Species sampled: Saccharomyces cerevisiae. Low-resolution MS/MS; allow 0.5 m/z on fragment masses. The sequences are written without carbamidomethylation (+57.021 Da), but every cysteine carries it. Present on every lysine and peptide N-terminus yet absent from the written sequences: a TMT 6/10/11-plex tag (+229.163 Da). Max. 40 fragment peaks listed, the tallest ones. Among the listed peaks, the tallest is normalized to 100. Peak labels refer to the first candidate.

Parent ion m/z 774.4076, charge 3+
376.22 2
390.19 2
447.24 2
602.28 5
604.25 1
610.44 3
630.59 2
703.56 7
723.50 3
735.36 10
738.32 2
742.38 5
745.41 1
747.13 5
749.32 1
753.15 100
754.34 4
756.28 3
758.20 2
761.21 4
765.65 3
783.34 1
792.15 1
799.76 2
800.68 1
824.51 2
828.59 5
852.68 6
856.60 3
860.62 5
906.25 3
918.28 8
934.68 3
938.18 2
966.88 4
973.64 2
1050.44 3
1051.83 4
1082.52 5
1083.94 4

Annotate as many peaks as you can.
735.36 [b8²⁺]; 918.28 [y11²⁺]; 852.68 [y5]; 860.62 [y10²⁺]; 602.28 [b3]; 966.88 [y12²⁺]; 610.44 [y3]; 856.60 [b10²⁺]; 723.50 [y4]; 447.24 [y2]

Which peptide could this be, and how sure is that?
CPDKFTM(+15.99)DELYAK, 99%

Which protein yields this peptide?
Peptidyl-tRNA hydrolase 2 (PTH2, P34222), residues 149 to 161.

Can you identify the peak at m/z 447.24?
It is y2 at m/z 447.24: the last 2 residues (AK), charge 1+.

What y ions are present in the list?
y2, y3, y4, y5, y10, y11 and y12.